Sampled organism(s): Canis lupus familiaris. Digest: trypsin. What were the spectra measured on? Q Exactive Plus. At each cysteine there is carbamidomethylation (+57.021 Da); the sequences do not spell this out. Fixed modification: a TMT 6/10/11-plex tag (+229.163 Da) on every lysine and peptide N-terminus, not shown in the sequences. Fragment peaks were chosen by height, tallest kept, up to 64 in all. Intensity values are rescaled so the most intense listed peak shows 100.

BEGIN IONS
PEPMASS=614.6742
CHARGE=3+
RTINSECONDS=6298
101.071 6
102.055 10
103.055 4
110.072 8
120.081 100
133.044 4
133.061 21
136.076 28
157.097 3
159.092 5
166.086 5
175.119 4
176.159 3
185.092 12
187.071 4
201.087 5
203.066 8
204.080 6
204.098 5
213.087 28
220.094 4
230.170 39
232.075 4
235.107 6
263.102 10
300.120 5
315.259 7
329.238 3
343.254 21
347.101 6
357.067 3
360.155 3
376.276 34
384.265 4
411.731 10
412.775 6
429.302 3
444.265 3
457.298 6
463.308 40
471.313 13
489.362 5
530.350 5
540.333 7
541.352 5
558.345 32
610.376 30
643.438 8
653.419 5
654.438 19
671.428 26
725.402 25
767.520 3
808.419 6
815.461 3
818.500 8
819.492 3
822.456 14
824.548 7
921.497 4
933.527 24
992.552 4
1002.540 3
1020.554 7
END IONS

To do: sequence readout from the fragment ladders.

The 3+ precursor at m/z 614.6742 corresponds to a neutral mass of 1841.001 Da.

y series, C-terminal end first, starting from the mass of water plus a proton (19.018):
y1 376.276: +357.258 = K(+229.16)
y2 463.308: +87.032 = S
y3 610.376: +147.068 = F
y4 725.402: +115.026 = D
y5 822.456: +97.054 = P
How far from the last y ion to MH+? 1019.55 = a gap of unknown composition

Take a proton (1.007) as the start and read the b series from the N-terminus:
b1 343.254: +342.247 = L/I with the terminal +229.16
b2 471.313: +128.059 = Q
b3 558.345: +87.032 = S
b4 671.428: +113.083 = L/I
b5 818.500: +147.072 = F
b6 933.527: +115.027 = D
b7 1020.554: +87.027 = S

Record: peptide LQSLFDSPDFSK, matched; mass 1840.998 Da, calculated. The steps do not tell L from I, so the letters chosen there are not shown by the ladders.

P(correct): 0.99
Ions assigned: immonium Q 101.071, immonium F 120.081, SP-CO internal 157.097, SP internal 185.092, DS internal 203.066, PD internal 213.087, whole tag 230.170, FS internal 235.107, FD internal 263.102, DSP internal 300.120, a1 315.259, b1 343.254, PDF internal 360.155, y1 376.276, y5++ 411.731, y2 463.308, b2 471.313, a3 530.350, b3-H2O 540.333, b3 558.345, y3 610.376, a4 643.438, b4-H2O 653.419, b4 671.428, y4 725.402, b5 818.500, y5 822.456, b6 933.527, b7-H2O 1002.540, b7 1020.554